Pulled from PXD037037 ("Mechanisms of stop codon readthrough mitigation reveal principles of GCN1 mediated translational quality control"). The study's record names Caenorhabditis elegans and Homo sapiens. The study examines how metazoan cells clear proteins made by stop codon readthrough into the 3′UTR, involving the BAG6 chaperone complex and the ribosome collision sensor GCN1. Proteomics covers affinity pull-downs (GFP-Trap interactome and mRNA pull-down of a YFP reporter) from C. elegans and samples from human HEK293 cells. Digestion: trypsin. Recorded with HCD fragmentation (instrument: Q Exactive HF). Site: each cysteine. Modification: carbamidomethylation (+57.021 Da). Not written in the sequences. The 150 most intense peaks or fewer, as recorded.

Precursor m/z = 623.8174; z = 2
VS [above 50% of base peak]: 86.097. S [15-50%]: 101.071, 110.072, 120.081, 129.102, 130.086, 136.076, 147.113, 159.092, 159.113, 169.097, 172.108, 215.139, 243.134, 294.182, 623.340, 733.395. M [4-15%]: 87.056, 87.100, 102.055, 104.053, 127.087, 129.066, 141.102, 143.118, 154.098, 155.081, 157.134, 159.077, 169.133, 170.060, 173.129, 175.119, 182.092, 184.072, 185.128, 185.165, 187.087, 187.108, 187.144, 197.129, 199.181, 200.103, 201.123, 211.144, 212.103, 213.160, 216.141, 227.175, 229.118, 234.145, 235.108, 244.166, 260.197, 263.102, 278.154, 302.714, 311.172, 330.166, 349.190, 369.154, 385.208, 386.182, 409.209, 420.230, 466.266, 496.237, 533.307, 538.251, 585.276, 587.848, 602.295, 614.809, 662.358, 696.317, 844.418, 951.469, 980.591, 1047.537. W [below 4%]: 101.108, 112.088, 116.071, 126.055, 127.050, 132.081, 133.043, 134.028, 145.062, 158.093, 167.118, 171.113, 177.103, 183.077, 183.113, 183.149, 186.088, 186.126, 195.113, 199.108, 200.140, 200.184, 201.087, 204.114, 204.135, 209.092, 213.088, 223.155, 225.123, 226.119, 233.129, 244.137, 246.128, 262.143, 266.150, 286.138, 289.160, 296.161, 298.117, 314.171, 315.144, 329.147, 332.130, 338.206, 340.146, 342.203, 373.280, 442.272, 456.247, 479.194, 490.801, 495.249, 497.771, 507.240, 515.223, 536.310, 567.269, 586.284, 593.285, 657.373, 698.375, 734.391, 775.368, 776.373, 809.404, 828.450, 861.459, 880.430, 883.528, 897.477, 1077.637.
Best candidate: QAWQAEIAAMK - 99%
Formula: C55H87N15O16S; Theoretical neutral mass: 1245.6176 Da; Intensity explained: 40%; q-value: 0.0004; Protein match: Methionine aminopeptidase 2 (map-2, H1UBK1); Residues: 94-104; Precursor neutral mass: 1245.620 Da; Stretches of unproven order: Q1-A2
Peak annotations:
147.113 y(1)
278.154 y(2)
349.190 y(3)
420.230 y(4)
533.307 y(5)
662.358 y(6)
733.395 y(7)
861.459 y(8)
1047.537 y(9)
200.103 b(2)
386.182 b(3)
585.276 b(5)
129.102 y(1)-18
130.086 y(1)-17
844.418 y(8)-17
182.092 b(2)-18
183.077 b(2)-17
369.154 b(3)-17
496.237 b(4)-18
567.269 b(5)-18
696.317 b(6)-18
809.404 b(7)-18
880.430 b(8)-18
951.469 b(9)-18
101.071 a(1)
172.108 a(2)
614.809 precursor-18(2+)
296.161 AEI-18 internal
314.171 AEI internal
329.147 QAE internal
385.208 AEIA internal
515.223 WQAE internal
86.097 Imm-L/I
101.108 Imm-K
102.055 Imm-E
104.053 Imm-M
159.092 Imm-W
87.100 Imm-L/I 13C
586.284 b(5) 13C